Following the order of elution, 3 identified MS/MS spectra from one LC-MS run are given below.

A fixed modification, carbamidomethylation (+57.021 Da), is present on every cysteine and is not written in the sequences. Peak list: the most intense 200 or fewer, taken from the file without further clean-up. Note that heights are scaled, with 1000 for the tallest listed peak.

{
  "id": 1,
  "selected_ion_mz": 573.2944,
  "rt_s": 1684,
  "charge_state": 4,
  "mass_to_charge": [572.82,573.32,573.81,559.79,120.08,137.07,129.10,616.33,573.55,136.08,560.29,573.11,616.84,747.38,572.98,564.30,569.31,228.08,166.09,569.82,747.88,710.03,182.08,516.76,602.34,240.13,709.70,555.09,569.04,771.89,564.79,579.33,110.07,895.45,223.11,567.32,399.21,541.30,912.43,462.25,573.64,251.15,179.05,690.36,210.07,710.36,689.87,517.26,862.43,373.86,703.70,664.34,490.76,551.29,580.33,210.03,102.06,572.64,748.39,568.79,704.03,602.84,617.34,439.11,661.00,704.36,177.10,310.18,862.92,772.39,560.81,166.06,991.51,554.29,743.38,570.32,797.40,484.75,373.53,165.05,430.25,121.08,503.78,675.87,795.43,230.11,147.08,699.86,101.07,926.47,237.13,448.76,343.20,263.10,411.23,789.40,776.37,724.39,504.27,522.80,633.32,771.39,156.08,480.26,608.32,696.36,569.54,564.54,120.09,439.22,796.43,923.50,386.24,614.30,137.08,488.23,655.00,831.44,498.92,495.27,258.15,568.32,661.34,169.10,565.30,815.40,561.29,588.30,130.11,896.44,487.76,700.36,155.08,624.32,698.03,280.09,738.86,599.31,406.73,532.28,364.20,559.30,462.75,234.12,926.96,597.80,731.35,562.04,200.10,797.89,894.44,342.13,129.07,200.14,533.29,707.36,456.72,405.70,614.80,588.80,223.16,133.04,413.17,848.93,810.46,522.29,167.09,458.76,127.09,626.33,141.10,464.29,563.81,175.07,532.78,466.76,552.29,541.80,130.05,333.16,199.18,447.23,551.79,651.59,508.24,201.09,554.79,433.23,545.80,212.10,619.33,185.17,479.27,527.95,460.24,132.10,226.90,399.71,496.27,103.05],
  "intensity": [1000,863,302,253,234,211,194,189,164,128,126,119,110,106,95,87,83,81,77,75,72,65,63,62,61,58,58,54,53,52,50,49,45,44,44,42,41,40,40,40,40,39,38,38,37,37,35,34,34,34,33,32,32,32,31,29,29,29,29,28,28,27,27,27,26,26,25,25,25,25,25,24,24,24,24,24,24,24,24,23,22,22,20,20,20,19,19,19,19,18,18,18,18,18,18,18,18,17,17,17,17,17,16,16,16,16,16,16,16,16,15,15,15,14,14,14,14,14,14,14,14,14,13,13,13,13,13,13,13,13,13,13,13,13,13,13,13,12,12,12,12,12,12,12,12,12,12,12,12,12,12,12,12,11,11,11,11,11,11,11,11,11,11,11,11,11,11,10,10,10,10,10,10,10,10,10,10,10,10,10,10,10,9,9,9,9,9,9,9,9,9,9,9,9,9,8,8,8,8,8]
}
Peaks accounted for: 182.08 (y_1 +Y) | 310.18 (y_2 +K) | 439.22 (y_3 +E) | 567.32 (y_4 +K) | 696.36 (y_5 +E) | 797.40 (y_6 +T) | 399.21 (y_6²⁺) | 912.43 (y_7 +D) | 456.72 (y_7²⁺) | 466.76 (b_7²⁺) | 495.27 (b_8²⁺ +G) | 559.79 (b_9²⁺ +E) | 373.53 (b_9³⁺) | 616.33 (b_10²⁺ +I) | 411.23 (b_10³⁺) | 689.87 (b_11²⁺ +F) | 460.24 (b_11³⁺) | 747.38 (b_12²⁺ +D) | 532.28 (b_13³⁺ +T) | 862.43 (b_14²⁺ +E) | 926.47 (b_15²⁺ +K) | 661.00 (b_16³⁺ +E) | 703.70 (b_17³⁺ +K) | 147.08 (y_2-NH3²⁺) | 551.29 (b_9-NH3²⁺) | 738.86 (b_12-NH3²⁺) | 789.40 (b_13-NH3²⁺) | 568.79 (prec-H2O⁴⁺) | 569.04 (prec-NH3⁴⁺) | 386.24 (int(KEK)) | 101.07 (imm. Q) | 102.06 (imm. E) | 110.07 (imm. H) | 120.08 (imm. F) | 136.08 (imm. Y) | 121.08 (imm. F isotope) | 137.08 (imm. Y isotope) | 399.71 (y_6²⁺ isotope) | 551.79 (b_9-NH3²⁺ isotope) | 560.29 (b_9²⁺ isotope) | 568.32 (y_4 isotope) | 616.84 (b_10²⁺ isotope) | 617.34 (b_10²⁺ 2nd isotope) | 661.34 (b_16³⁺ isotope) | 690.36 (b_11²⁺ isotope) | 704.03 (b_17³⁺ isotope) | 704.36 (b_17³⁺ 2nd isotope) | 747.88 (b_12²⁺ isotope)
Call: RKPRHQEGEIFDTEKEKY (0.99)

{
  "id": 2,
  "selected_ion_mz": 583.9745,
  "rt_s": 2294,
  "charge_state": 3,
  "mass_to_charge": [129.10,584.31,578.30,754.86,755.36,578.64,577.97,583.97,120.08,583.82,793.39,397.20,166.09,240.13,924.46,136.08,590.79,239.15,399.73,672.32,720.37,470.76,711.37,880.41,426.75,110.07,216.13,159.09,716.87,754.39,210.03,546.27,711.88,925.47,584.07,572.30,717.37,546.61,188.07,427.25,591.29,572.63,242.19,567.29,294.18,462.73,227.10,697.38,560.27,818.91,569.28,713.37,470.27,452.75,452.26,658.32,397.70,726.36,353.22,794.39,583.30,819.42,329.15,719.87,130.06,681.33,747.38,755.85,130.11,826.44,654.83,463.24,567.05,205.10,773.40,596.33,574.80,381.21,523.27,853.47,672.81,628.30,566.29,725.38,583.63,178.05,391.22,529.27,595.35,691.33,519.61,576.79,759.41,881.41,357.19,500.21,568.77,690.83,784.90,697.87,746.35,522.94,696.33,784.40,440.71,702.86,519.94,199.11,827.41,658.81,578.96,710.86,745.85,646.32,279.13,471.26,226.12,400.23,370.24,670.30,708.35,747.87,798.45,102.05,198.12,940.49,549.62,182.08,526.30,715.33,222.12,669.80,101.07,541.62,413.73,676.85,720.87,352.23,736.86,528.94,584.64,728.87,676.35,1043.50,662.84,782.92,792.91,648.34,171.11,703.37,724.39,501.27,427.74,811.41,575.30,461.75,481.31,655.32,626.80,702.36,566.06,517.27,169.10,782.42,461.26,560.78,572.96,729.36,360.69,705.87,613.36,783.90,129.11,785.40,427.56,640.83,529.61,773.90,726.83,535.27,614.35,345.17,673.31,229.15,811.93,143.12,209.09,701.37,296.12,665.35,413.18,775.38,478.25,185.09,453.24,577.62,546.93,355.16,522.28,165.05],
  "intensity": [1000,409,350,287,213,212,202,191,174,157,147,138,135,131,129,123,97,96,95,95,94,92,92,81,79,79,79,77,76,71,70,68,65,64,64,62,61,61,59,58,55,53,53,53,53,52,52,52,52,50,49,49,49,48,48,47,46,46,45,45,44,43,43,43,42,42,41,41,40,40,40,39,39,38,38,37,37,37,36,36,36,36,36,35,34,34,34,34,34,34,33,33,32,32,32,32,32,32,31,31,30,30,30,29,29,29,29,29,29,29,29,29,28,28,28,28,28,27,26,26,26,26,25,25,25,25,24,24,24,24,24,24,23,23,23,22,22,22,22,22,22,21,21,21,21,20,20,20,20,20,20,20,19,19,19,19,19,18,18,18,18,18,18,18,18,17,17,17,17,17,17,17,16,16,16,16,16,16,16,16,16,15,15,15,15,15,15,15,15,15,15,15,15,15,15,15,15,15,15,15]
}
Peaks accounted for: 166.09 (y_1 +F) | 294.18 (y_2 +K) | 381.21 (y_3 +S) | 567.29 (y_4 +W) | 696.33 (y_5 +E) | 793.39 (y_6 +P) | 397.20 (y_6²⁺) | 880.41 (y_7 +S) | 440.71 (y_7²⁺) | 569.28 (y_9²⁺ +EK) | 626.80 (y_10²⁺ +D) | 690.83 (y_11²⁺ +K) | 747.38 (y_12²⁺ +I) | 370.24 (b_3 +QKI) | 613.36 (b_5 +KD) | 728.87 (b_12²⁺) | 775.38 (y_6-H2O) | 560.27 (y_9-H2O²⁺) | 239.15 (b_2-H2O) | 240.13 (b_2-NH3) | 120.08 (b_2-H2O²⁺) | 352.23 (b_3-H2O) | 353.22 (b_3-NH3) | 481.31 (b_4-NH3) | 595.35 (b_5-H2O) | 596.33 (b_5-NH3) | 724.39 (b_6-H2O) | 725.38 (b_6-NH3) | 853.47 (b_7-NH3) | 426.75 (b_7-H2O²⁺) | 427.25 (b_7-NH3²⁺) | 470.27 (b_8-H2O²⁺) | 470.76 (b_8-NH3²⁺) | 676.35 (b_11-H2O²⁺) | 676.85 (b_11-NH3²⁺) | 719.87 (b_12-H2O²⁺) | 720.37 (b_12-NH3²⁺) | 783.90 (b_13-H2O²⁺) | 784.40 (b_13-NH3²⁺) | 101.07 (a_1) | 577.97 (prec-H2O³⁺) | 578.30 (prec-NH3³⁺) | 345.17 (int(EKS)) | 413.18 (int(PEW)) | 500.21 (int(SPEW)) | 501.27 (int(KDEK)) | 102.05 (imm. E) | 159.09 (imm. W) | 397.70 (y_6²⁺ isotope) | 427.74 (b_7-NH3²⁺ isotope) | 471.26 (b_8-NH3²⁺ isotope) | 560.78 (y_9-H2O²⁺ isotope) | 578.64 (prec-NH3³⁺ isotope) | 691.33 (y_11²⁺ isotope) | 720.87 (b_12-NH3²⁺ isotope) | 784.90 (b_13-NH3²⁺ isotope) | 785.40 (b_13-NH3²⁺ 2nd isotope) | 794.39 (y_6 isotope) | 881.41 (y_7 isotope)
Call: QKIKDEKSPEWSKF (0.99)

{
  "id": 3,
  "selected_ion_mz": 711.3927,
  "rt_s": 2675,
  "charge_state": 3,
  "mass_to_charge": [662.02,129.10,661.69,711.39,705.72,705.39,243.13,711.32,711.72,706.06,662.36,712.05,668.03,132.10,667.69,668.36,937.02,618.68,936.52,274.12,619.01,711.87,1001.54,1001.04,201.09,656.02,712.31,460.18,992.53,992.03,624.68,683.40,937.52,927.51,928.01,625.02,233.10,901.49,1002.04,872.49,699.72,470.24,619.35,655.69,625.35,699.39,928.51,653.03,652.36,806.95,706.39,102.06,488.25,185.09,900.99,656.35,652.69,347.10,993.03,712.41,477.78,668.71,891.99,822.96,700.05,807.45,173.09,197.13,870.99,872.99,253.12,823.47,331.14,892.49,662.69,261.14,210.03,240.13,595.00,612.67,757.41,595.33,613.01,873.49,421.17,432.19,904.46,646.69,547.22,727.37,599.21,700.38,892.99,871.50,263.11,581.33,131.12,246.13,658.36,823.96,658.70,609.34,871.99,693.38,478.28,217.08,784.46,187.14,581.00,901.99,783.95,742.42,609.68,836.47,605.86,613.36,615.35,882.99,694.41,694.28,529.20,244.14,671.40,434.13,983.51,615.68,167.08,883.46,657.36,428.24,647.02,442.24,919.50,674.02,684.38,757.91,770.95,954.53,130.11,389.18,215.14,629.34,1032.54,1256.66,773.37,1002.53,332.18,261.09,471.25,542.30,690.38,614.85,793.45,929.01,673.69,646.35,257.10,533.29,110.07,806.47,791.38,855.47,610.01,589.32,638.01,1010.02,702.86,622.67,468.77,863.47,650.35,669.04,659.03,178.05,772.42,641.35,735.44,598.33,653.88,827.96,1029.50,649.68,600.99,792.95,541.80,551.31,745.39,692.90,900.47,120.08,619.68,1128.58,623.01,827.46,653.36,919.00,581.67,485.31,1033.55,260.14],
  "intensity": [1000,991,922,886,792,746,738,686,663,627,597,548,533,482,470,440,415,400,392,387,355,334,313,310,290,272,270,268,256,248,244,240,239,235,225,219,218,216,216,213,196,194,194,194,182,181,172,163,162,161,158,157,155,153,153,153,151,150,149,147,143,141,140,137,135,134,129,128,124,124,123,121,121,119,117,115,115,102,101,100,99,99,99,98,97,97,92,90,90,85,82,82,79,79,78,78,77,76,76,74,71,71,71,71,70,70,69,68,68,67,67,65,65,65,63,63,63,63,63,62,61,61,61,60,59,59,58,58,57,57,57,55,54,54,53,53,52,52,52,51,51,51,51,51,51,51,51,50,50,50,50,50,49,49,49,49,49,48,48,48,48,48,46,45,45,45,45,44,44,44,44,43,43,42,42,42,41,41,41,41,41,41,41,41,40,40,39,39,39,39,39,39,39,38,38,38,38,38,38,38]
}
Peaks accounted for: 132.10 (y_1 +L) | 261.14 (y_2 +E) | 332.18 (y_3 +A) | 791.38 (y_7) | 904.46 (y_8 +L) | 822.96 (y_14²⁺) | 872.49 (y_15²⁺ +V) | 261.09 (b_2 +EM) | 389.18 (b_3 +K) | 488.25 (b_4 +V) | 745.39 (b_6 +KE) | 614.85 (b_10²⁺) | 671.40 (b_11²⁺ +L) | 735.44 (b_12²⁺ +K) | 792.95 (b_13²⁺ +D) | 836.47 (b_14²⁺ +S) | 900.99 (b_15²⁺ +E) | 936.52 (b_16²⁺ +A) | 1001.04 (b_17²⁺ +E) | 243.13 (y_2-H2O) | 773.37 (y_7-H2O) | 470.24 (b_4-H2O) | 598.33 (b_5-H2O) | 727.37 (b_6-H2O) | 855.47 (b_7-H2O) | 428.24 (b_7-H2O²⁺) | 954.53 (b_8-H2O) | 477.78 (b_8-H2O²⁺) | 541.80 (b_9-H2O²⁺) | 605.86 (b_10-H2O²⁺) | 783.95 (b_13-H2O²⁺) | 827.46 (b_14-H2O²⁺) | 891.99 (b_15-H2O²⁺) | 927.51 (b_16-H2O²⁺) | 992.03 (b_17-H2O²⁺) | 102.06 (a_1) | 233.10 (a_2) | 705.39 (prec-H2O³⁺) | 711.39 (prec³⁺) | 485.31 (int(KVKE)) | 244.14 (y_2-H2O isotope) | 471.25 (b_4-H2O isotope) | 478.28 (b_8-H2O²⁺ isotope) | 542.30 (b_9-H2O²⁺ isotope) | 705.72 (prec-H2O³⁺ isotope) | 706.06 (prec-H2O³⁺ 2nd isotope) | 706.39 (prec-H2O³⁺ 3rd isotope) | 711.72 (prec³⁺ isotope) | 712.05 (prec³⁺ 2nd isotope) | 793.45 (b_13²⁺ isotope) | 823.47 (y_14²⁺ isotope) | 823.96 (y_14²⁺ 2nd isotope) | 827.96 (b_14-H2O²⁺ isotope) | 872.99 (y_15²⁺ isotope) | 873.49 (y_15²⁺ 2nd isotope) | 892.49 (b_15-H2O²⁺ isotope) | 892.99 (b_15-H2O²⁺ 2nd isotope) | 928.01 (b_16-H2O²⁺ isotope) | 928.51 (b_16-H2O²⁺ 2nd isotope) | 929.01 (b_16-H2O²⁺ 3rd isotope) | 937.02 (b_16²⁺ isotope) | 937.52 (b_16²⁺ 2nd isotope) | 992.53 (b_17-H2O²⁺ isotope) | 993.03 (b_17-H2O²⁺ 2nd isotope) | 1001.54 (b_17²⁺ isotope) | 1002.04 (b_17²⁺ 2nd isotope)
Call: EMKVKEKVQKLKDSEAEL (0.99)

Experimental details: The sample is from Homo sapiens. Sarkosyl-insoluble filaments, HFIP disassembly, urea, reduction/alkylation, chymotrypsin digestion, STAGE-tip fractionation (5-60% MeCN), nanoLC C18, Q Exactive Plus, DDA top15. Experimental condition: material: prefrontal cortex, sarkosyl-insoluble filament extract; clinical group: FTLD-TDP type C; extract: sarkosyl-insoluble, chymotrypsin digest; fraction: 3. The protease here was chymotrypsin. Spectra from Q Exactive Plus, fragmentation method HCD.